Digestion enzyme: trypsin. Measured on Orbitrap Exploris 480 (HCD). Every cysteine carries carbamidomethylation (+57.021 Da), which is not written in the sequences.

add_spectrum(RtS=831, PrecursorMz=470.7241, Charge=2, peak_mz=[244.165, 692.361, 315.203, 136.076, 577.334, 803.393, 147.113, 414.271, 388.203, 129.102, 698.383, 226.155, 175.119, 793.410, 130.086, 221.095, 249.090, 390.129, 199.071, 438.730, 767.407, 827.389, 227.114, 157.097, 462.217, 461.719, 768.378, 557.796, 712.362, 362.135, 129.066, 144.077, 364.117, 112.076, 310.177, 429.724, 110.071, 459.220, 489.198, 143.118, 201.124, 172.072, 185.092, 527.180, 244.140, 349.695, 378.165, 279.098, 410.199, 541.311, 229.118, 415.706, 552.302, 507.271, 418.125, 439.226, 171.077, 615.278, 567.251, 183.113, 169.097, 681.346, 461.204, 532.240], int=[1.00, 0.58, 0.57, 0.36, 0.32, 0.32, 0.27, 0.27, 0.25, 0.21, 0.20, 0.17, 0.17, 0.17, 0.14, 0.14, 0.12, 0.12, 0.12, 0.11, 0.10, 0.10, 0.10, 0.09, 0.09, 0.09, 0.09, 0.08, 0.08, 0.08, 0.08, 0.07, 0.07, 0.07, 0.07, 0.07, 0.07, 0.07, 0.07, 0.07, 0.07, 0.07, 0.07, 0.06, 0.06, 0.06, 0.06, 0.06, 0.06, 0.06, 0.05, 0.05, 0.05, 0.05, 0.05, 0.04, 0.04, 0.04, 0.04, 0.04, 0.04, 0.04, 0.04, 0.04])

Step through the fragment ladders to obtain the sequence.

Precursor m/z = 470.7241, charge = 2+, neutral mass = 939.434 Da.

y ladder, starting at 19.018 for water plus a proton, read from the C-terminus:
y1 147.113: +128.095 = K
y2 244.165: +97.052 = P
y3 315.203: +71.038 = A
y4 414.271: +99.068 = V
y5 577.334: +163.063 = Y
y6 692.361: +115.027 = D
y7 793.410: +101.049 = T
Last y -> MH+ (whole peptide): 147.03 = M(+15.99)

b series, read from the N-terminus, starting from a proton (1.007):
b2 249.090: +248.083 = perhaps M(+15.99) + T (order unknown)
b3 364.117: +115.027 = D
b4 527.180: +163.063 = Y

Assigned peptide M[Oxidation]TDYVAPK, theoretical mass 939.437 Da.

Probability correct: 0.99
Explained peaks:
- y1 +K, 147.11
- y2 +P, 244.17
- y3 +A, 315.20
- y4 +V, 414.27
- y5 +Y, 577.33
- y6 +D, 692.36
- y7 +T, 793.41
- b2 +M[Oxidation]T, 249.09
- b3 +D, 364.12
- b4 +Y, 527.18
- y1-H2O, 129.10
- y1-NH3, 130.09
- y2-H2O, 226.16
- y7-H2O^2, 388.20
- b2-CH4SO, 185.09
- a2, 221.10
- precursor-CH4SO^2, 438.73
- precursor-H2O^2, 461.72
- precursor-NH3^2, 462.22
- int. AP, 169.10
- int. DY, 279.10
- int. DYV, 378.17
- Y immonium, 136.08